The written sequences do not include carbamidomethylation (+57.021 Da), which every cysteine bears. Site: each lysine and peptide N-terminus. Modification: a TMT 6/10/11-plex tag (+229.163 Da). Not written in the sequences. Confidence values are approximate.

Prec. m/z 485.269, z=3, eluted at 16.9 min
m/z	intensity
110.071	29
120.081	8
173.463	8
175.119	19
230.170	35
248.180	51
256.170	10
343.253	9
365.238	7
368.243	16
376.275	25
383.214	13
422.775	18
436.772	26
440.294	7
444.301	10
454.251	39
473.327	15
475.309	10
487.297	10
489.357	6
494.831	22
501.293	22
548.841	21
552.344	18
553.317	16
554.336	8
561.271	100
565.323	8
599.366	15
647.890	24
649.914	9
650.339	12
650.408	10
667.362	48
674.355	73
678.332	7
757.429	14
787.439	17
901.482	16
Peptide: TDDIINVAAHR
Confidence: 99%
Mods: only the fixed ones
Theoretical neutral mass: 1452.7888 Da
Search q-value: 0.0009
Protein's organism: Chaetomium thermophilum
Residues the ladder does not order: T1-D3, A9-H10
Fragment annotation:
110.071 → imm. H
175.119 → y1+
230.170 → intact tag
383.214 → y3+
454.251 → y4+
553.317 → y5+
561.271 → b3+
650.339 → y6-NH3+
667.362 → y6+
674.355 → b4+
787.439 → b5+
901.482 → b6+

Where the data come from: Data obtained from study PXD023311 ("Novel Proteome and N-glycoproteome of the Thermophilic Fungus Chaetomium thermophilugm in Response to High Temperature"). Sample: Thermochaetoides thermophila. Recorded for this sample: strain: CGMCC 3.17990; material: mycelium; medium: CCM medium; time: 3 days growth; temperature: 30, 50 and 55 °C mixed in one TMT set; fraction: 16. Peptides were generated by digestion with trypsin. The fragmentation method was HCD, and the measurements were made on Q Exactive Plus.